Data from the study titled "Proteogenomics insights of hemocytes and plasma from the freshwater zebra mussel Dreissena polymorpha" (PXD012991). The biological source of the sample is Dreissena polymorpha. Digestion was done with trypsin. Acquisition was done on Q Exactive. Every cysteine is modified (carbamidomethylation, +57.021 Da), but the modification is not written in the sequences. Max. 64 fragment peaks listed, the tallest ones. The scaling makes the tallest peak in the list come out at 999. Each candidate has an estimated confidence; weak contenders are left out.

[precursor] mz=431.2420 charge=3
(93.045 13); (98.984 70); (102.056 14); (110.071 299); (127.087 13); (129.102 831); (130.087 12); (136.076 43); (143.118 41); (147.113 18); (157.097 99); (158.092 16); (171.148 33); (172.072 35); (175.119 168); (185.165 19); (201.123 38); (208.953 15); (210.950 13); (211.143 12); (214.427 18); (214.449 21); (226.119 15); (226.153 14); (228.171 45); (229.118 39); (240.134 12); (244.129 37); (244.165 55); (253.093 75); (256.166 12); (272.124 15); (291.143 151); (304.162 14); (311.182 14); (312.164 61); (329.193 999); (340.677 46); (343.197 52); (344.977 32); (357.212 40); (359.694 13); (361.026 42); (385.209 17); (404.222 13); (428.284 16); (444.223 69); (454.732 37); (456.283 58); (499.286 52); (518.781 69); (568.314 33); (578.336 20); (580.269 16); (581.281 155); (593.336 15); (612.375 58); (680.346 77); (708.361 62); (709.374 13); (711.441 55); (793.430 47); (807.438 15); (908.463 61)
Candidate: GVVKDIVHDPGR [0.99]
Mods: none; Precursor error: -0.2 ppm; Intensity explained: 83%; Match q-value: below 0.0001; Species: Dreissena polymorpha; Measured neutral mass: 1290.704 Da
Interpreted peaks: 110.071: imm(H) | 129.102: a2 | 157.097: b2 | 158.092: y1-17 | 175.119: y1 | 201.123: DI-28 internal | 228.171: a3 | 229.118: DI internal | 244.129: KD internal | 253.093: HD internal | 256.166: b3 | 291.143: y5^2+ | 311.182: y3-18 | 312.164: y3-17 | 329.193: y3 | 340.677: y6^2+ | 343.197: VKD internal | 357.212: KDI internal | 444.223: y4 | 454.732: y8^2+ | 456.283: VKDI internal | 499.286: b5 | 518.781: y9^2+ | 568.314: y10^2+ | 581.281: y5 | 612.375: b6 | 680.346: y6 | 711.441: b7 | 793.430: y7 | 908.463: y8